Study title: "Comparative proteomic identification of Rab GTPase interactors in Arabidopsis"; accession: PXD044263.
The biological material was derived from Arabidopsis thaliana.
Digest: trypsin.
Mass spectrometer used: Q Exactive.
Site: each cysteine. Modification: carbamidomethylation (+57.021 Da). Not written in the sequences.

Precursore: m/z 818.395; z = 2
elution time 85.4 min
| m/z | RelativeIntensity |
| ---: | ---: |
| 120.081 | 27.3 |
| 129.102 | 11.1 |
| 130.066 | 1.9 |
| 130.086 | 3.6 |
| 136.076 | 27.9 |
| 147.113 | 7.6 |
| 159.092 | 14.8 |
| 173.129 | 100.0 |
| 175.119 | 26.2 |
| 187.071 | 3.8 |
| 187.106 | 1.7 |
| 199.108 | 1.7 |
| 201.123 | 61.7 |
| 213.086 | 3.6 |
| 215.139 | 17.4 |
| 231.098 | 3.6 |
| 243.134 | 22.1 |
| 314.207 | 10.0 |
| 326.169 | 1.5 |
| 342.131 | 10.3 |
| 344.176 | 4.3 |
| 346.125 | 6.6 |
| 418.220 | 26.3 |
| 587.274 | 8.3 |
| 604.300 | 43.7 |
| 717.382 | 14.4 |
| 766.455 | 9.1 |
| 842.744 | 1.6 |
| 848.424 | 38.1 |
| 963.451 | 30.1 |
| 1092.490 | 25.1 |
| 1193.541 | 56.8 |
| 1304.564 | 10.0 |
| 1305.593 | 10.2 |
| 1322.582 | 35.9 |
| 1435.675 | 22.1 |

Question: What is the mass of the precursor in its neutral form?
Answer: 1634.775 Da, which is the difference m/z − 1.00728 multiplied by 2.

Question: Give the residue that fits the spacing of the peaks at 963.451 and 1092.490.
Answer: For a gap of 129.039, the match is glutamate (E), with residue mass 129.043.

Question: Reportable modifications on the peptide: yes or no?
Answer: Negative.

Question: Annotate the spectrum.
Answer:
175.119 → y1+ +R
418.220 → y3+ +GW
604.300 → y4+ +W
717.382 → y5+ +I
848.424 → y6+ +M
963.451 → y7+ +D
1092.490 → y8+ +E
1193.541 → y9+ +T
1322.582 → y10+ +E
1435.675 → y11+ +L
201.123 → b2+ +SI
314.207 → b3+ +L
344.176 → y2-NH3+
587.274 → y4-NH3+
1304.564 → y10-H2O+
173.129 → a2+
213.086 → internal-ET-H2O
215.139 → internal-LE-CO
231.098 → internal-ET
243.134 → internal-LE
346.125 → internal-TED
159.092 → imm. W

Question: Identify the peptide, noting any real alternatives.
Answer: SILETEDMIWGWR
Confidence in the match: almost certain, 99%

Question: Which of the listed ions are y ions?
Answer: y1, y3, y4, y5, y6, y7, y8, y9, y10 and y11.

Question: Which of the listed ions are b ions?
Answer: b2 and b3.